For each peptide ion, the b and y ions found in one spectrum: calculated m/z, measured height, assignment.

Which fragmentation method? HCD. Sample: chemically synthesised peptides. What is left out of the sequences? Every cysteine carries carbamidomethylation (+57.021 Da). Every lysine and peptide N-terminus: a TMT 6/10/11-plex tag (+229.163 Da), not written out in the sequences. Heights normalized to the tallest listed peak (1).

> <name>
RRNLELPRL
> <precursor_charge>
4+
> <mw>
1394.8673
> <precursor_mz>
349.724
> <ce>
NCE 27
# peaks
(132.102 0.03) <y1>
(181.462 0.06) <b2+++>
(193.132 0.06) <y3++>
(219.477 0.11) <b3+++>
(257.171 0.06) <b4+++>
(288.203 0.06) <y2>
(300.186 0.80) <b5+++>
(337.880 0.17) <b6+++>
(370.231 0.03) <b7+++>
(385.256 1.00) <y3>
(427.758 0.06) <y7++>
(449.775 0.23) <b5++>
(498.340 0.17) <y4>
(506.317 0.09) <b6++>
(627.382 0.06) <y5>
$$$$

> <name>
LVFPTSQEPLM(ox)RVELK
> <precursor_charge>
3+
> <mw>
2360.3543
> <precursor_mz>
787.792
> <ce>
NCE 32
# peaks
(343.254 0.89) <b1>
(376.276 0.22) <y1>
(437.290 0.11) <y5++>
(442.323 1.00) <b2>
(489.360 0.28) <y2>
(589.391 0.94) <b3>
(615.876 0.72) <y8++>
(618.402 0.17) <y3>
(717.471 0.22) <y4>
(874.524 0.11) <b6>
(886.993 0.61) <y13++>
(937.008 0.11) <b14++>
(960.527 0.39) <y14++>
(1002.582 0.11) <b7>
(1010.061 0.28) <y15++>
(1131.625 0.50) <b8>
$$$$

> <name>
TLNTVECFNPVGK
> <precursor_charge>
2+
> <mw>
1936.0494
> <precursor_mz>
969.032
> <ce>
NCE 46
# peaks
(331.218 1.00) <b1>
(376.276 0.23) <y1>
(433.297 0.59) <y2>
(444.302 0.46) <b2>
(532.366 0.10) <y3>
(558.345 0.75) <b3>
(629.418 0.36) <y4>
(659.393 0.53) <b4>
(743.461 0.04) <y5>
(758.461 0.19) <b5>
(887.504 0.21) <b6>
(1047.534 0.06) <b7>
(1308.646 0.01) <b9>
$$$$

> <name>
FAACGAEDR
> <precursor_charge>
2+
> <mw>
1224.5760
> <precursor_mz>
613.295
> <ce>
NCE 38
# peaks
(175.119 1.00) <y1>
(290.146 0.49) <y2>
(377.239 0.28) <b1>
(448.276 0.24) <b2>
(519.313 0.21) <b3>
(547.247 0.07) <y5>
(679.344 0.14) <b4>
(707.278 0.08) <y6>
(736.365 0.24) <b5>
(778.315 0.12) <y7>
(807.402 0.21) <b6>
(849.352 0.24) <y8>
(936.445 0.18) <b7>
(1051.472 0.23) <b8>
$$$$

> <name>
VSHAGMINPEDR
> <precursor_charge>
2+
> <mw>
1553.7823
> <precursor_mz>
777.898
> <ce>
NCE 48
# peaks
(175.119 1.00) <y1>
(290.146 0.36) <y2>
(329.239 0.52) <b1>
(406.718 0.04) <b6++>
(416.271 0.45) <b2>
(516.241 0.20) <y4>
(553.330 0.26) <b3>
(624.367 0.14) <b4>
(630.284 0.04) <y5>
(681.388 0.27) <b5>
(743.368 0.03) <y6>
(812.429 0.09) <b6>
(931.430 0.04) <y8>
(1002.467 0.05) <y9>
(1226.558 0.03) <y11>
$$$$

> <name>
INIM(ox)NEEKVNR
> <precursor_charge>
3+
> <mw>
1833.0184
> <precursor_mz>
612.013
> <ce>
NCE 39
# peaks
(175.119 0.85) <y1>
(289.162 0.15) <y2>
(343.254 0.68) <b1>
(373.248 0.51) <y4++>
(388.230 0.12) <y3>
(437.769 0.53) <y5++>
(457.297 1.00) <b2>
(502.290 0.10) <y6++>
(559.312 0.31) <y7++>
(570.381 0.75) <b3>
(632.829 0.03) <y8++>
(689.372 0.03) <y9++>
(717.417 0.12) <b4>
(723.905 0.07) <b8++>
(745.488 0.09) <y4>
(746.393 0.07) <y10++>
(773.439 0.04) <b9++>
(830.461 0.09) <b10++>
(831.460 0.12) <b5>
(874.531 0.06) <y5>
(960.502 0.04) <b6>
(1003.573 0.03) <y6>
(1117.616 0.07) <y7>
$$$$

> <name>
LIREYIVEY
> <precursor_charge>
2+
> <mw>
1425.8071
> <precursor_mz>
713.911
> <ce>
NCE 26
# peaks
(182.081 0.05) <y1>
(311.124 0.05) <y2>
(343.254 0.03) <b1>
(371.245 0.03) <b4++>
(410.192 0.03) <y3>
(452.776 0.04) <b5++>
(456.338 0.01) <b2>
(509.318 0.12) <b6++>
(558.853 0.32) <b7++>
(623.374 1.00) <b8++>
(741.482 0.02) <b4>
(904.545 0.02) <b5>
(971.483 0.01) <y7>
(1017.629 0.10) <b6>
(1084.567 0.04) <y8>
(1116.698 0.16) <b7>
(1245.740 0.05) <b8>
$$$$

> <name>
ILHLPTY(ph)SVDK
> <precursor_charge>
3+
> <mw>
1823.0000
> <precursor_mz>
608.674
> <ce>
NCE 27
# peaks
(297.202 0.06) <b3++>
(353.744 0.05) <b4++>
(376.276 0.08) <y1>
(402.271 0.02) <b5++>
(452.795 0.04) <b6++>
(456.338 0.03) <b2>
(491.303 0.14) <y2>
(511.244 0.02) <y6++>
(559.770 1.00) <y7++>
(574.309 0.08) <b7++>
(590.371 0.04) <y3>
(593.397 0.19) <b3>
(616.312 0.16) <y8++>
(617.825 0.06) <b8++>
(667.360 0.02) <b9++>
(677.403 0.08) <y4>
(706.481 0.32) <b4>
(724.873 0.04) <b10++>
(920.433 0.03) <y5>
(1021.480 0.01) <y6>
(1118.533 0.03) <y7>
$$$$

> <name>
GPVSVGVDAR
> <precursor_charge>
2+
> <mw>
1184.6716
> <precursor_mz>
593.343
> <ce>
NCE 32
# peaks
(175.119 0.08) <y1>
(246.156 1.00) <y2>
(287.192 0.06) <b1>
(361.183 0.01) <y3>
(483.313 0.05) <b3>
(517.273 0.02) <y5>
(570.345 0.07) <b4>
(616.341 0.01) <y6>
(669.413 0.06) <b5>
(703.373 0.02) <y7>
(726.435 0.07) <b6>
(825.503 0.06) <b7>
(899.495 0.06) <y9>
(940.530 0.76) <b8>
(1011.567 0.05) <b9>
$$$$

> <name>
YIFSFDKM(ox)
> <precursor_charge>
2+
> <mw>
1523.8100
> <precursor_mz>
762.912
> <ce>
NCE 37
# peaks
(393.234 1.00) <b1>
(506.318 0.75) <b2>
(523.311 0.17) <y2>
(638.338 0.03) <y3>
(653.386 0.44) <b3>
(680.389 0.27) <b7++>
(740.418 0.35) <b4>
(785.406 0.05) <y4>
(872.439 0.10) <y5>
(887.486 0.14) <b5>
(1002.513 0.98) <b6>
(1019.507 0.18) <y6>
(1132.591 0.06) <y7>
$$$$

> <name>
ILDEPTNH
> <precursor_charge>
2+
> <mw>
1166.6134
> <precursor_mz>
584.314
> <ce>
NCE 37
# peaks
(156.077 1.00) <y1>
(270.120 0.25) <y2>
(343.254 0.32) <b1>
(371.167 0.04) <y3>
(456.338 0.18) <b2>
(468.220 0.14) <y4>
(571.365 0.95) <b3>
(597.263 0.02) <y5>
(700.408 0.89) <b4>
(797.461 0.08) <b5>
(825.374 0.01) <y7>
(898.508 0.15) <b6>
(1012.551 0.19) <b7>
$$$$

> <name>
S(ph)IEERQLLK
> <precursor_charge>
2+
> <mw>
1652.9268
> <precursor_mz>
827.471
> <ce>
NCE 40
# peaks
(376.276 1.00) <y1>
(397.169 0.14) <b1>
(443.805 0.25) <y5++>
(489.360 0.41) <y2>
(508.327 0.34) <y6++>
(572.848 0.06) <y7++>
(602.444 0.27) <y3>
(730.502 0.21) <y4>
(886.604 0.13) <y5>
(1015.646 0.18) <y6>
(1144.689 0.07) <y7>
$$$$